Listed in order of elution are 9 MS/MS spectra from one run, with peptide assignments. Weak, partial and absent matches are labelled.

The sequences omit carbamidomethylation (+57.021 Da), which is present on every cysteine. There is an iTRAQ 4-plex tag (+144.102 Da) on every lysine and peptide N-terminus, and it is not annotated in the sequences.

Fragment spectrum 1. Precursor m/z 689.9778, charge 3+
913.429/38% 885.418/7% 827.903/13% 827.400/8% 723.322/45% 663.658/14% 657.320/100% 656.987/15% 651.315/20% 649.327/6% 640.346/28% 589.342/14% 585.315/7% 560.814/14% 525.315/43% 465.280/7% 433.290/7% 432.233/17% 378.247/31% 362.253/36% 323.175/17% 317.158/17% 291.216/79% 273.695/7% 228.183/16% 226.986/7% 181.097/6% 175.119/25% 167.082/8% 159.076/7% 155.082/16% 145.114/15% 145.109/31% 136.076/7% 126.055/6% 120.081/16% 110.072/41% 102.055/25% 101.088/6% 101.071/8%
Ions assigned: 291.216 y1 +K; 378.247 y2 +S; 525.315 y3 +F; 640.346 y4 +D; 317.158 b2 +GN[Deamidated]; 827.400 y15-H3PO4++; 723.322 b14-H3PO4++; 657.320 precursor-H3PO4+++; 102.055 E immonium; 120.081 F immonium; 145.109 cleaved tag; 827.903 y15-H3PO4++ iso1
Ranking: {"GN[Deamidated]GSGGSRENS[Phospho]TVDFSK": "likely"}

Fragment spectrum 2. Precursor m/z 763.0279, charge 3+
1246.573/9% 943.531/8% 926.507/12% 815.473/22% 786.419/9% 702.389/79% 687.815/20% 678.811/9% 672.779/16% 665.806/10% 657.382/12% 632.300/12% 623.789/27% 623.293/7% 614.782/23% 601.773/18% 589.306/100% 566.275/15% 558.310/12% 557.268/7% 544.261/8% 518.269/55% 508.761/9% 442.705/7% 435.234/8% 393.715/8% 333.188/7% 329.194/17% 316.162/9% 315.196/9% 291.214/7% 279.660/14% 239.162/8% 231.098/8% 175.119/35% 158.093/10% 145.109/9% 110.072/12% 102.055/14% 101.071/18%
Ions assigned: 175.119 y1 +R; 333.188 y3 +SA; 518.269 y5 +GQ; 589.306 y6 +A; 702.389 y7 +I; 815.473 y8 +L; 943.531 y9 +Q; 672.779 b10++; 158.093 y1-NH3; 316.162 y3-NH3; 926.507 y9-NH3; 558.310 b4-H2O; 279.660 b4-H2O++; 657.382 b5-H2O; 329.194 b5-H2O++; 786.419 b6-H2O; 393.715 b6-H2O++; 508.761 b8-H3PO4++; 566.275 b9-H3PO4++; 1246.573 b10-H3PO4; 623.789 b10-H3PO4++; 687.815 b11-H3PO4++; 101.071 Q immonium; 102.055 E immonium; 145.109 cleaved tag
Ranking: {"SRTSVQ[Deamidated]T[Phospho]EDDQLIAGQSAR": "probable"}

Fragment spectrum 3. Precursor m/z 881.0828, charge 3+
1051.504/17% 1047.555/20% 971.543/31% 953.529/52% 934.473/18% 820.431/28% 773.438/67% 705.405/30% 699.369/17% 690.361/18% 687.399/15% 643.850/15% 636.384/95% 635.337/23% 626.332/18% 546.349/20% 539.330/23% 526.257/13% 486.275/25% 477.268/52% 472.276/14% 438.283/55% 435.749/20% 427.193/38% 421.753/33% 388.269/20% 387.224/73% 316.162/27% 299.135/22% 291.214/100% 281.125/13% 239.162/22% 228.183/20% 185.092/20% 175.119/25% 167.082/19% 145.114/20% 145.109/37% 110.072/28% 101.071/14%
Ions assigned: 291.214 y1 +K; 438.283 y2 +F; 539.330 y3 +T; 636.384 y4 +P; 546.349 b2 +EK; 705.405 y5-H3PO4; 820.431 y6-H3PO4; 934.473 y7-H3PO4; 1047.555 y8-H3PO4; 773.438 b5-H3PO4; 387.224 b5-H3PO4++; 435.749 b6-H3PO4++; 971.543 b7-H3PO4; 1051.504 b7-H2O; 486.275 b7-H3PO4++; 526.257 b7-H2O++; 635.337 b10-H3PO4++; 699.369 b11-H3PO4++; 167.082 int(PS-H2O); 185.092 int(PS); 281.125 int(PSN-H2O); 299.135 int(PSN); 427.193 int(PSNQ); 101.071 Q immonium; 145.109 cleaved tag
Ranking: {"EKTGS[Phospho]PTPSNQLNDS[Phospho]PTFK at M+1": "probable", "EKT[Phospho]GSPTPSNQLNDS[Phospho]PTFK at M+1": "unlikely"}

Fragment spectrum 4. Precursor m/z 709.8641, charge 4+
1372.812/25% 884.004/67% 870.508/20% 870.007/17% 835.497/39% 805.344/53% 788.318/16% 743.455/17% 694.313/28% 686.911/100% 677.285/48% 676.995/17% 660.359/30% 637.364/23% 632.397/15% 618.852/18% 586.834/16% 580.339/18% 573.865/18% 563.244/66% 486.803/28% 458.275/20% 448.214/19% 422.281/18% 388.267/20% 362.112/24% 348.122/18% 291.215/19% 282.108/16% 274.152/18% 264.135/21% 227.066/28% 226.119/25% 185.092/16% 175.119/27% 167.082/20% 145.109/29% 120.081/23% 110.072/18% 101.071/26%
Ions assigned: 175.119 y1 +R; 632.397 y4 +GQK; 573.865 y7++ +ELK; 1372.812 y9 +PE; 686.911 y9++; 458.275 y9+++; 743.455 y10++ +L; 835.497 y12++ +PS; 274.152 b1 +E; 448.214 b3 +SS; 563.244 b4 +D; 677.285 b5 +N; 805.344 b6 +Q; 870.007 y13-H3PO4++; 788.318 b6-NH3; 167.082 int(PS-H2O); 185.092 int(PS); 226.119 int(QP); 362.112 int(PPS[Phospho]); 101.071 Q immonium; 145.109 cleaved tag; 870.508 y13-H3PO4++ iso1
Ranking: {"ESSDNQPPS[Phospho]PSLPEELKGQKR at M+1": "confident"}

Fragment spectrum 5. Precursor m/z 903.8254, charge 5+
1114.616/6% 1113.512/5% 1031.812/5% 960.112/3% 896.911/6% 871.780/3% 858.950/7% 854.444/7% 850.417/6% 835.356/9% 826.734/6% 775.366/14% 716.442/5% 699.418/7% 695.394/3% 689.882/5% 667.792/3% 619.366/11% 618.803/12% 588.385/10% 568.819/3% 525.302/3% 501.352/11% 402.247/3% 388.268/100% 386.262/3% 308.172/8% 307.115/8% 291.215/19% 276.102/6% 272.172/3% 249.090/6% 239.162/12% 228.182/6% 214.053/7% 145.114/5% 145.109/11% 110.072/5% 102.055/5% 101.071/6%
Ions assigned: 291.215 y1 +K; 388.268 y2 +P; 501.352 y3 +L; 588.385 y4 +S; 716.442 y5 +Q; 308.172 b1 +Y; 667.792 b8++; 699.418 y5-NH3; 835.356 b6-H3PO4; 618.803 b8-H3PO4++; 775.366 b11-H3PO4++; 896.911 b13-H3PO4++; 249.090 int(TM[Oxidation]); 276.102 int(M[Oxidation]Q); 402.247 int(EK); 101.071 Q immonium; 102.055 E immonium; 145.109 cleaved tag
Ranking: {"YVES[Phospho]DDEKPTDENVNEKAATENSENDITM[Oxidation]QSLPK at M+2": "possible", "YVES[Phospho]DDEKPTDENVNEKAATEN[Deamidated]SENDITM[Oxidation]QSLPK at M+1": "unlikely", "YVES[Phospho]DDEKPTDENVNEKAATENSEN[Deamidated]DITM[Oxidation]QSLPK at M+1": "unlikely", "YVES[Phospho]DDEKPTDENVN[Deamidated]EKAATENSENDITM[Oxidation]QSLPK at M+1": "unlikely"}

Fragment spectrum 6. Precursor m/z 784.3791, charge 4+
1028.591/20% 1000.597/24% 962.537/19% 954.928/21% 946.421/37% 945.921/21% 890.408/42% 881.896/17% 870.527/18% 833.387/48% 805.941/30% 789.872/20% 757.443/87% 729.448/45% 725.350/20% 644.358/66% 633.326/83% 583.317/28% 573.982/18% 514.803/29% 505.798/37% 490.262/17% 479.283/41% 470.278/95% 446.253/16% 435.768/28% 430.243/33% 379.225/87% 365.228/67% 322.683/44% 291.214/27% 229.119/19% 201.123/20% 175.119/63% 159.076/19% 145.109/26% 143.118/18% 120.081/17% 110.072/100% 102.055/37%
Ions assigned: 175.119 y1 +R; 490.262 y4 +EVS; 446.253 y6++ +KE; 962.537 y7 +A; 633.326 y10++ +SSE; 644.358 b5; 322.683 b5++; 757.443 b6 +L; 379.225 b6++; 870.527 b7 +I; 435.768 b7++; 479.283 b8++ +S; 1028.591 b9 +A; 514.803 b9++; 725.350 y12-H3PO4++; 789.872 y13-H3PO4++; 833.387 y14-H3PO4++; 890.408 y15-H3PO4++; 954.928 y16-H3PO4++; 470.278 b8-H2O++; 505.798 b9-H2O++; 729.448 a6; 1000.597 a9; 159.076 int(AS); 201.123 int(IS); 229.119 int(VE); 102.055 E immonium; 145.109 cleaved tag
Ranking: {"RASQGLISAVENSES[Phospho]DSSEAKEEVSR at M+1": "likely", "RASQGLISAVENSESDS[Phospho]SEAKEEVSR at M+1": "unlikely", "RASQGLISAVENSESDSS[Phospho]EAKEEVSR at M+1": "unlikely", "RASQGLISAVENS[Phospho]ESDSSEAKEEVSR at M+1": "unlikely"}

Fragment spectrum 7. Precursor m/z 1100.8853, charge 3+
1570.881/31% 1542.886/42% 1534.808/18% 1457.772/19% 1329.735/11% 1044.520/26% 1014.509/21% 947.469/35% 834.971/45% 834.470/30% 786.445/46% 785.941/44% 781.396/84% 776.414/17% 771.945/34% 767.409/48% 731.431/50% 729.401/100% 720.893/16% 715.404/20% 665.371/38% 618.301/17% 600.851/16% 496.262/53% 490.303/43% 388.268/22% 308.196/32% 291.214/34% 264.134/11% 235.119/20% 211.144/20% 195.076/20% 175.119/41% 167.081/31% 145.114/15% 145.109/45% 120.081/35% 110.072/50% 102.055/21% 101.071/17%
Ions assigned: 175.119 y1 +R; 496.262 y4 +PHS; 781.396 y7 +PST; 731.431 b4; 600.851 b8++; 1329.735 b9 +E; 665.371 b9++; 729.401 b10++ +Q; 1570.881 b11 +L; 785.941 b11++; 834.470 b12++ +P; 947.469 y9-H3PO4; 1044.520 y10-H3PO4; 720.893 b10-NH3++; 1542.886 a11; 211.144 int(LP); 235.119 int(PH); 308.196 int(LPP); 101.071 Q immonium; 102.055 E immonium; 110.072 H immonium; 145.109 cleaved tag; 786.445 b11++ iso1; 834.971 b12++ iso1
Ranking: {"AKQDLRAEEQLPPLLS[Phospho]PPS[Phospho]PSTPHSR at M+1": "probable"}

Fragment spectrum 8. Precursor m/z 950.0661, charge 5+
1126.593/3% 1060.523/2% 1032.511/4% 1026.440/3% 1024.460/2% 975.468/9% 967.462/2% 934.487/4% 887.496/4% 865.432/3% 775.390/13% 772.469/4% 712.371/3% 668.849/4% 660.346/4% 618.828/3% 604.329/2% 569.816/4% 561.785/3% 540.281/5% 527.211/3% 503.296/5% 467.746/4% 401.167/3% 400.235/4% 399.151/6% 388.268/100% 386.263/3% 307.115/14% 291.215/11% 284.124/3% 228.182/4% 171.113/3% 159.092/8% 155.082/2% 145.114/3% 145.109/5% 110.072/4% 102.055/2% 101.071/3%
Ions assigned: 291.215 y1 +K; 388.268 y2 +P; 503.296 y3 +D; 772.469 y6 +GLV; 887.496 y7 +N[Deamidated]; 934.487 b6; 467.746 b6++; 561.785 b8++ +TS; 668.849 b10++ +LT; 712.371 b11++ +S; 1024.460 b17++; 775.390 b13-H3PO4++; 975.468 b17-H3PO4++; 1060.523 b19-H3PO4++; 155.082 int(PG); 171.113 int(LG); 284.124 int(PGE); 399.151 int(PGED); 401.167 int(PTSD); 527.211 int(PGEDQ); 101.071 Q immonium; 102.055 E immonium; 159.092 W immonium; 145.109 cleaved tag
Ranking: {"NNSSKDTSLTSGS[Phospho]PTSDLGQTWNNSKLPGEDQN[Deamidated]GLVDPK": "probable"}

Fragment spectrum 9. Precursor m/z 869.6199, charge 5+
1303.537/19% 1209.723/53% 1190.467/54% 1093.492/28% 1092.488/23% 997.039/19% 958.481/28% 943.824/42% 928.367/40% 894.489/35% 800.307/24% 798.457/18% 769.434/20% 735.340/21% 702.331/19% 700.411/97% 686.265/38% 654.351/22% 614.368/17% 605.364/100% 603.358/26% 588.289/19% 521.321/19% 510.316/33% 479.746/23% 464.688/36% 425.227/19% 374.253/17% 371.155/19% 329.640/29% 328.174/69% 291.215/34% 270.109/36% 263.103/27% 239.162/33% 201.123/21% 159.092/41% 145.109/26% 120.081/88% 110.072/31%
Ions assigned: 291.215 y1 +K; 603.358 y4 +PTN; 700.411 y5 +P; 654.351 y9++; 686.265 b5; 800.307 b6 +N; 928.367 b7 +Q; 1190.467 b9 +FD; 1303.537 b10 +I; 769.434 y6-H3PO4; 521.321 y7-H3PO4++; 1209.723 y9-H3PO4; 605.364 y9-H3PO4++; 798.457 y12-H3PO4++; 997.039 y17-H3PO4++; 328.174 b3-H3PO4; 425.227 b4-H3PO4; 588.289 b5-H3PO4; 702.331 b6-H3PO4; 1092.488 b9-H3PO4; 263.103 int(FD); 270.109 int(PGD); 371.155 int(PGDT); 110.072 H immonium; 120.081 F immonium; 159.092 W immonium; 145.109 cleaved tag; 1093.492 b9-H3PO4 iso1
Ranking: {"GGS[Phospho]PYNQFDIIPGDTLGGHTGPAGDSWLPAKS[Phospho]PPTNK at M+2": "probable"}

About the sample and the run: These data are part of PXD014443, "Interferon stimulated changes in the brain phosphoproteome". organism=Mus musculus. The digestion used trypsin. Acquisition instrument: Q Exactive.